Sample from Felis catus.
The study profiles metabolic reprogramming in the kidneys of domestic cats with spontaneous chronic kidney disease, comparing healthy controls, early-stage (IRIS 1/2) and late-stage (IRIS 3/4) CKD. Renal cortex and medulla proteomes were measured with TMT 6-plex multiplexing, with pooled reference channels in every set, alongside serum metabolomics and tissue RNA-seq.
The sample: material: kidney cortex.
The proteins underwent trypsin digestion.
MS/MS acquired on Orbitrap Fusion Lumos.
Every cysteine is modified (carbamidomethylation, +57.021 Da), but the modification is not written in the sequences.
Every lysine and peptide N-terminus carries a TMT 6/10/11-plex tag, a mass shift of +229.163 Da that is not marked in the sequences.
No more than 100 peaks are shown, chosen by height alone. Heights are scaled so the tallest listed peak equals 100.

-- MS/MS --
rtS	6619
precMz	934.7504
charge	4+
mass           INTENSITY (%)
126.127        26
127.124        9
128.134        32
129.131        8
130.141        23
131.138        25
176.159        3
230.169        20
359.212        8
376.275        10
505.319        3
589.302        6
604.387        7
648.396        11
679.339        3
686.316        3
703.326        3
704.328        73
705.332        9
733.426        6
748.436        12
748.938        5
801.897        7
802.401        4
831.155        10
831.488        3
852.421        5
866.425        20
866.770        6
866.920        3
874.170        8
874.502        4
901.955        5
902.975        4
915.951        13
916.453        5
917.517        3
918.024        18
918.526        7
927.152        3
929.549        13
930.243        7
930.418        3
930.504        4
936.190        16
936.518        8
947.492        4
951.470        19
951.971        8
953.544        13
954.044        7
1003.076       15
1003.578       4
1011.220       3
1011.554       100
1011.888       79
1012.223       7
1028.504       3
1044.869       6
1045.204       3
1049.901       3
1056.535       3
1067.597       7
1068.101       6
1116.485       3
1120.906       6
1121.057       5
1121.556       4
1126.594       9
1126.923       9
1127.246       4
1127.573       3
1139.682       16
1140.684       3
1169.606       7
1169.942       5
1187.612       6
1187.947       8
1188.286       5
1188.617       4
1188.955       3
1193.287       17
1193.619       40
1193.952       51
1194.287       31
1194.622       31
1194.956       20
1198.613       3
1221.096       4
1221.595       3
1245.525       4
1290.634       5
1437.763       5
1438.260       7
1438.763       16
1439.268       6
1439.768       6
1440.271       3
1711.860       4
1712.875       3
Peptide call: ETEDPEGEEKEVAPLEAERPLPVEVEK, near certain
Mods: only the fixed ones; Formula: C155[13C]12H270N35[15N]3O57; Monoisotopic mass: 3734.9711 Da; Precursor error: +0.4 ppm; Intensity explained: 68%; Bond coverage: 19 of 26; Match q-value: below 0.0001; Source protein: PWWP domain-containing protein (HDGF, A0ABI7X5Q9); Protein positions: 214-240; Protein's organism: Felis catus; Order not shown by the fragments: T2-E3, P5-E6, G7-E8, P14-L15, A17-E18, P20-L21, P22-V23
Annotated peaks:
- 376.28: y1+
- 505.32: y2+
- 604.39: y3+
- 733.43: y4+
- 929.55: y6+
- 1139.68: y8+
- 648.40: y9++
- 748.44: y11++
- 918.02: y14++
- 953.54: y15++
- 1003.08: y16++
- 1067.60: y17++
- 831.16: y18+++
- 874.17: y19+++
- 1011.55: y23+++
- 1049.90: y24+++
- 1126.59: y26+++
- 359.21: b1+
- 589.30: b3+
- 704.33: b4+
- 930.42: b6+
- 1116.49: b8+
- 1245.53: b9+
- 801.90: b10++
- 866.43: b11++
- 915.95: b12++
- 951.47: b13++
- 1056.54: b15++
- 1121.06: b16++
- 1221.10: b18++
- 1044.87: b24+++
- 1120.91: b26+++
- 686.32: b4-H2O+
- 1290.63: b19-NH3++
- 930.24: prec-H2O++++
- 230.17: tag ion
- 126.13: reporter ion
- 127.12: reporter ion
- 128.13: reporter ion
- 129.13: reporter ion
- 130.14: reporter ion
- 131.14: reporter ion
- 705.33: b4+ isotope
- 748.94: y11++ isotope
- 802.40: b10++ isotope
- 831.49: y18+++ isotope
- 866.92: b11++ isotope
- 874.50: y19+++ isotope
- 916.45: b12++ isotope
- 918.53: y14++ isotope
- 951.97: b13++ isotope
- 954.04: y15++ isotope
- 1003.58: y16++ isotope
- 1011.89: y23+++ isotope
- 1012.22: y23+++ 2nd isotope
- 1045.20: b24+++ isotope
- 1068.10: y17++ isotope
- 1121.56: b16++ isotope
- 1126.92: y26+++ isotope
- 1140.68: y8+ isotope
- 1221.60: b18++ isotope